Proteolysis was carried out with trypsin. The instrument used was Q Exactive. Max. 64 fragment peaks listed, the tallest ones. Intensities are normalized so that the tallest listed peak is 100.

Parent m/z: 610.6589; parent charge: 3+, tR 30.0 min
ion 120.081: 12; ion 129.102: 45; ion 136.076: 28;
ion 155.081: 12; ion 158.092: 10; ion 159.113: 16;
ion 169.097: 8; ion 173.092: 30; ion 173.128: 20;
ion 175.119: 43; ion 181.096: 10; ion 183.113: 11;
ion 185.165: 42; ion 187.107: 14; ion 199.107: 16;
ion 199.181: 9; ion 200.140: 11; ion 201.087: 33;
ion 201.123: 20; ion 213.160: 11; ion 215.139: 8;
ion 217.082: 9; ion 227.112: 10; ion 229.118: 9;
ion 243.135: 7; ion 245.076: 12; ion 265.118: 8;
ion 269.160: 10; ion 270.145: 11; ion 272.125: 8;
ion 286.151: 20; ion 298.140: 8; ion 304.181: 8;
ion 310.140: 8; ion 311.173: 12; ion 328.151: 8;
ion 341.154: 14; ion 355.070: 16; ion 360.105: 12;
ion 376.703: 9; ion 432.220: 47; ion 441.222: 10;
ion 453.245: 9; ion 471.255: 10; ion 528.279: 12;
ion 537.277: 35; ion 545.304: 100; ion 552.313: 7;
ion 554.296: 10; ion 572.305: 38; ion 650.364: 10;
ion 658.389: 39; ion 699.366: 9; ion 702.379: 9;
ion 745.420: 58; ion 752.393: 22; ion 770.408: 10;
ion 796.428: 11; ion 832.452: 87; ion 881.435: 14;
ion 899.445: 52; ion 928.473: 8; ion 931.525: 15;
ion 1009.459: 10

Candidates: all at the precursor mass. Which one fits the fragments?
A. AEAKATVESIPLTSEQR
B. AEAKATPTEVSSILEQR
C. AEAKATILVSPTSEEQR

Select B (AEAKATPTEVSSILEQR). Matched b and y ions per candidate: 6 for A, 13 for B and 6 for C.

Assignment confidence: near certain
Marked peaks:
y4	545.304
y7	832.452
y6	745.420
b9	899.445
y3	432.220
y1	175.119
y5	658.389
b6	572.305
b2	201.087
a2	173.092
b8-H2O	752.393
internal-SI-CO	173.128
y2-NH3	286.151
internal-SI	201.123
internal-VS-CO	159.113
internal-TP	199.107
y8	931.525
internal-VS	187.107
b9-H2O	881.435
y4-NH3	528.279
internal-SI-H2O	183.113
internal-ATP	270.145
internal-AK	200.140
b5	471.255
b6-H2O	554.296
b9-H2O²⁺	441.222
internal-TP-H2O	181.096
b8	770.408
y1-NH3	158.092
b5-H2O	453.245
internal-EV	229.118
b8-H2O²⁺	376.703
internal-PTE-H2O	310.140
internal-LE-CO	215.139
b3	272.125
internal-PTE	328.151
internal-VS-H2O	169.097
internal-LE	243.135